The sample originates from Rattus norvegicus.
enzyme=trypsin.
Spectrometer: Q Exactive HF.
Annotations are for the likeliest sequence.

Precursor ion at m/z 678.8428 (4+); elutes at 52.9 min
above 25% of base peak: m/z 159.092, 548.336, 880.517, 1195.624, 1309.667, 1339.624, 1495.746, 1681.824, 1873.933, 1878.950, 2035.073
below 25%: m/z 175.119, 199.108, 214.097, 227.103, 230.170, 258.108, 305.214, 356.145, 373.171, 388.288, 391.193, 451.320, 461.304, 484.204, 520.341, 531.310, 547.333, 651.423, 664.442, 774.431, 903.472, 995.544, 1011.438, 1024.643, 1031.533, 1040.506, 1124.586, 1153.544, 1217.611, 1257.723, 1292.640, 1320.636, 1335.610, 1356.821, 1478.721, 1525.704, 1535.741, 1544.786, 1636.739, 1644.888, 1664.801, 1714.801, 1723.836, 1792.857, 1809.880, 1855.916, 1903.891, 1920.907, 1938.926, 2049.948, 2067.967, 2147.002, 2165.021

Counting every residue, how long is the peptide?
It has 17 residues.

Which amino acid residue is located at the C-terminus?
Arginine (R)

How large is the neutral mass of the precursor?
That works out to 2711.342 Da: (m/z − 1.00728) × 4.

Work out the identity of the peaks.
- 1495.746: y10
- 548.336: b2
- 1309.667: y9
- 1681.824: y11
- 159.092: imm. W
- 880.517: y5
- 1195.624: y8
- 227.103: int(PE)
- 305.214: intact tag
- 356.145: int(PEE)
- 1031.533: b6
- 1792.857: y12-NH3
- 903.472: b5
- 199.108: int(PE-CO)
- 1938.926: y13
- 1809.880: y12
- 1124.586: y7
- 484.204: int(PEEQ)
- 1292.640: y9-NH3
- 995.544: y6
- 774.431: b4
- 520.341: a2
- 175.119: y1
- 1478.721: y10-NH3
- 2067.967: y14
- 664.442: y3
- 1217.611: b7
- 1920.907: y13-H2O
- 2049.948: y14-H2O
- 531.310: b2-NH3
- 1664.801: y11-NH3
- 258.108: int(EQ)
- 2147.002: y15-H2O
- 2165.021: y15

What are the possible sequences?
DK(+304.21)PEEQWWNAEDSEGK(+304.21)R
Estimated confidence: firm, 98%

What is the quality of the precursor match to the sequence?
The mass error is -0.6 ppm, as the calculated m/z is 678.8432.

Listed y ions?
y1, y3, y5, y6, y7, y8, y9, y10, y11, y12, y13, y14 and y15.

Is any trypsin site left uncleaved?
Yes, 1; the enzyme did not cut after K16.